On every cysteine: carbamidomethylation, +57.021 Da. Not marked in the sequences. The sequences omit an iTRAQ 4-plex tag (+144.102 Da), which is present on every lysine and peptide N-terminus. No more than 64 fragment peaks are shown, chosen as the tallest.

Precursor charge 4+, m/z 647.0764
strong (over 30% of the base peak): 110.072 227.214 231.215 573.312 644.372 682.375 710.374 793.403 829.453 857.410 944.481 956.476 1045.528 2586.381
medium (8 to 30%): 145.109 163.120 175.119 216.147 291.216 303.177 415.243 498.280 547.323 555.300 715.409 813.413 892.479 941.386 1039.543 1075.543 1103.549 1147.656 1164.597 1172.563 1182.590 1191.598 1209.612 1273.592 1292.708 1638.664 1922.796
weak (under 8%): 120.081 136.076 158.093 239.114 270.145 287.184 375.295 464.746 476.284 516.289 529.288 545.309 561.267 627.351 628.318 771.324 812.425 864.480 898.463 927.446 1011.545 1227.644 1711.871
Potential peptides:
1) AAQTGHM(ox)VFSTLHTNNAPATLSR - very likely
PTMs: oxidation on M7; Elemental formula: C107[13C]3H177N34[15N]O35S; Monoisotopic mass: 2584.2938 Da; Intensity explained: 58%; Bonds covered: 15 of 22; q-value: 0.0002; Measured neutral mass: 2584.276 Da
Annotated peaks: 110.07 = imm H; 710.37 = b6; 829.45 = y8; 682.38 = a6; 857.41 = b7; 644.37 = y6; 573.31 = b5; 956.48 = b8; 175.12 = y1; 145.11 = cleaved tag; 1103.55 = b9; 715.41 = y7; 1039.54 = b9-CH4SO; 892.48 = b8-CH4SO; 555.30 = b5-H2O; 415.24 = b3; 547.32 = y5; 1172.56 = b10-H2O; 216.15 = b1; 1075.54 = a9; 498.28 = b4-H2O; 120.08 = imm F; 287.18 = b2; 158.09 = y1-NH3; 476.28 = y4; 627.35 = y6-NH3; 812.43 = y8-NH3; 516.29 = b4; 270.15 = internal PAT; 239.11 = internal HT; 927.45 = b16-NH3 2+; 1711.87 = y16-NH3

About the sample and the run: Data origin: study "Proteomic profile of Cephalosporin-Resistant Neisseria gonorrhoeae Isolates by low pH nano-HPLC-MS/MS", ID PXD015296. Biological source: Neisseria gonorrhoeae. Experimental condition: material: cells; medium: GC agar; time: 20 h growth; extract: whole-cell lysate, tryptic peptides; itraq channels: reference strain ATCC 49226 (114) and three cephalosporin-resistant clinical isolates (115, 116, 117). Proteolytic enzyme: trypsin. These spectra were measured on Q Exactive.